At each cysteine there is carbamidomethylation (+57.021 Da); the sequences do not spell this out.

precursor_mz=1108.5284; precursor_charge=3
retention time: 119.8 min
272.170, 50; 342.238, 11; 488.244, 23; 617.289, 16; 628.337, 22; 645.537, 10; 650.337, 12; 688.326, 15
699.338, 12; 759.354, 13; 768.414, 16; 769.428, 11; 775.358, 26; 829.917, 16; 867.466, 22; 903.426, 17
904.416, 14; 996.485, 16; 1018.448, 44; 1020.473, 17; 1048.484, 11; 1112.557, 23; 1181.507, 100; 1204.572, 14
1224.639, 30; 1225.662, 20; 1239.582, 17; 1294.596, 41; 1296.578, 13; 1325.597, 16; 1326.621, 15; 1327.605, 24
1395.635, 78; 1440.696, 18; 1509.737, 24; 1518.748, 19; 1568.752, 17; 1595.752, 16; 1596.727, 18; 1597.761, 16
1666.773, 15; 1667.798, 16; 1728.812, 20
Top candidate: LLTNPTQVEDISSQMASITIYDQSAESEPR (confidence 90%)
PTMs: none; Error: -7.2 ppm; Backbone bonds with an ion: 14 of 29; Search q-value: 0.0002; Species: Cricetulus griseus; Measured neutral mass: 3322.563 Da; Order not fixed by the main ion series: L1-Q7, V8-I11, S12-M15, S17-I18, S27-E28, P29-R30
Fragment annotation:
| m/z | ion |
|---|---|
| 272.170 | y(2)+ |
| 488.244 | y(4)+ |
| 617.289 | y(5)+ |
| 688.326 | y(6)+ |
| 775.358 | y(7)+ |
| 903.426 | y(8)+ |
| 1018.448 | y(9)+ |
| 1181.507 | y(10)+ |
| 1294.596 | y(11)+ |
| 1395.635 | y(12)+ |
| 1595.752 | y(14)+ |
| 1666.773 | y(15)+ |
| 768.414 | b(7)+ |
| 1224.639 | b(11)+ |
| 1596.727 | y(29)-H2O++ |
| 1509.737 | b(14)-NH3+ |

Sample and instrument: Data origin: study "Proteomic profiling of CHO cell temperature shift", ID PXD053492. Origin (species): Cricetulus griseus. Peptides were produced with trypsin as the protease. Data were collected with HCD fragmentation on Orbitrap Eclipse.